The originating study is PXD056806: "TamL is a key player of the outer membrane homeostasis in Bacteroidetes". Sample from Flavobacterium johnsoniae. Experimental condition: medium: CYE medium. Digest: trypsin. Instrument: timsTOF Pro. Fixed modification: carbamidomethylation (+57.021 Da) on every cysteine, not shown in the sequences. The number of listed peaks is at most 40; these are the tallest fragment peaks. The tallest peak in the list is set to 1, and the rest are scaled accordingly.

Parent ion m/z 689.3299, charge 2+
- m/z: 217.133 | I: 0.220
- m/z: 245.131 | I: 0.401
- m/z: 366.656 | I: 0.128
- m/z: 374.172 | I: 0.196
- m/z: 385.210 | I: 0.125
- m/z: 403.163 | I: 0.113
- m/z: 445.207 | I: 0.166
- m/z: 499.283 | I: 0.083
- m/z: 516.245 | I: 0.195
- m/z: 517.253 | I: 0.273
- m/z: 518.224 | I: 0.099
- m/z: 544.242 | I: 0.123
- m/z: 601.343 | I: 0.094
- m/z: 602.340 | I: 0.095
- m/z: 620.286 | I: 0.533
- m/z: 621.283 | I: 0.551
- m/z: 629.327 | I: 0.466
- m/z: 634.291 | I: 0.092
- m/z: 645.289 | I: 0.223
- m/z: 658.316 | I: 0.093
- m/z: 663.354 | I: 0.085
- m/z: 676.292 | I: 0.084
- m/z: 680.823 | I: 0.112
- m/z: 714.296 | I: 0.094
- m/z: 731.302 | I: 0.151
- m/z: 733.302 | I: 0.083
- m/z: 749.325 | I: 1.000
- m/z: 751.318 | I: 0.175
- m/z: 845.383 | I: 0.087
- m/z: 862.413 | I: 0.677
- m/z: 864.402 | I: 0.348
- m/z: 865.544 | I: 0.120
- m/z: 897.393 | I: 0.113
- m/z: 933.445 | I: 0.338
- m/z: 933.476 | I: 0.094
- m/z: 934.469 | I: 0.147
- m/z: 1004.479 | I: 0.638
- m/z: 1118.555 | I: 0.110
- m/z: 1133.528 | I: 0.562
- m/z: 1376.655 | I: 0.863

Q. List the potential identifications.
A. LMEAAIEGCQQK - 0.99

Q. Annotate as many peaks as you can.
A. 217.133 [a2] | 245.131 [b2] | 366.656 [y6-NH3++] | 374.172 [b3] | 403.163 [int MEAA] | 445.207 [b4] | 516.245 [b5] | 620.286 [y5] | 629.327 [b6] | 680.823 [parent-NH3++] | 731.302 [y6-H2O] | 749.325 [y6] | 845.383 [y7-NH3] | 862.413 [y7] | 933.445 [y8] | 1004.479 [y9] | 1133.528 [y10]

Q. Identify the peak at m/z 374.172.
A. Peak at m/z 374.172, assigned b3: the first 3 residues (LME), charge 1+.